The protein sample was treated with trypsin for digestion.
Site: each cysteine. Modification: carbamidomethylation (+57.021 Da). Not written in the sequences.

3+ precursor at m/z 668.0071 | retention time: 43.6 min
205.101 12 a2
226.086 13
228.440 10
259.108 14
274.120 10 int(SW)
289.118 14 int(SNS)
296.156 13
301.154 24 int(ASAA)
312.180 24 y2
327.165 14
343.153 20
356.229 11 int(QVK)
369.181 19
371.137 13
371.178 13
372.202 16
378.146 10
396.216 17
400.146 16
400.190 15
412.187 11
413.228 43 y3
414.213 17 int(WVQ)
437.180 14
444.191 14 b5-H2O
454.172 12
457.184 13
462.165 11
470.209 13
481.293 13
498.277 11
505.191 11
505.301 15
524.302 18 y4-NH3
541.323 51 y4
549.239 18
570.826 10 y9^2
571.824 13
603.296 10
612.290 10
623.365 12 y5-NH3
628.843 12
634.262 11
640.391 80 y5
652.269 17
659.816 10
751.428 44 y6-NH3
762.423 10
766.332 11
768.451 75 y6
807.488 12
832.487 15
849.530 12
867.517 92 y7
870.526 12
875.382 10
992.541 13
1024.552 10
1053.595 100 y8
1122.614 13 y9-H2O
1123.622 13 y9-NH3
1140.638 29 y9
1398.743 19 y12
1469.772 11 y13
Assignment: TMASAAAGSNSWVQVKTHR, 99%
Modifications: none
Explained intensity: 58%
Bond coverage: 10 of 18
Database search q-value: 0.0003
Observed mass: 2000.999 Da